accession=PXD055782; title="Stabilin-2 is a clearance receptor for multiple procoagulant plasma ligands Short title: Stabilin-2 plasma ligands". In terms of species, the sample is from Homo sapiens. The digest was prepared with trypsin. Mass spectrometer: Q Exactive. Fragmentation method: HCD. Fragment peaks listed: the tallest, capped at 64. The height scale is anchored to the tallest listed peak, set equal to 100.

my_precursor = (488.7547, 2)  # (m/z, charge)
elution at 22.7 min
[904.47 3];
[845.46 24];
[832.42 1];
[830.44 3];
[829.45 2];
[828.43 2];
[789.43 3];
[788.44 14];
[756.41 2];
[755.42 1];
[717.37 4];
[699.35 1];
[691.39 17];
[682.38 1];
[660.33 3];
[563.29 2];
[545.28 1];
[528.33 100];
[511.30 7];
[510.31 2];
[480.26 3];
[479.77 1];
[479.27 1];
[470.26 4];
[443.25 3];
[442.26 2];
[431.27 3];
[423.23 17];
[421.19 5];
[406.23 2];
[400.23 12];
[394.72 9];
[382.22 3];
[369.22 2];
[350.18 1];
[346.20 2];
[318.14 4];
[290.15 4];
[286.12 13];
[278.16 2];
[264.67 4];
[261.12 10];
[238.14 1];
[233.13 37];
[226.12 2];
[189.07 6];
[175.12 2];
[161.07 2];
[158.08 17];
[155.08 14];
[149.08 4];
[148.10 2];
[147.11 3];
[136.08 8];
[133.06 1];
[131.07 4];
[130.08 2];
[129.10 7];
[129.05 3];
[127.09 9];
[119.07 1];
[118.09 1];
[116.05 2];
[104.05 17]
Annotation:
147.11,y1
431.27,y3
528.33,y4
264.67,y4^2+
691.39,y5
346.20,y5^2+
788.44,y6
394.72,y6^2+
845.46,y7
423.23,y7^2+
189.07,b2
286.12,b3
129.10,y1-H2O
130.08,y1-NH3
510.31,y4-H2O
511.30,y4-NH3
828.43,y7-NH3
161.07,a2
127.09,int(GP-CO)
155.08,int(GP)
226.12,int(PQ)
233.13,int(PY-CO)
261.12,int(PY)
318.14,int(GPY)
382.22,int(PQR)
104.05,imm. M
136.08,imm. Y
Top candidate: MGPYPQRK [secure]
Modifications: none
Theoretical neutral mass: 975.4960 Da
Bonds covered: 6 of 7
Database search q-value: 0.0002
Source protein: Hypoxia up-regulated protein 1 (HYOU1, Q9Y4L1)
Observed mass: 975.495 Da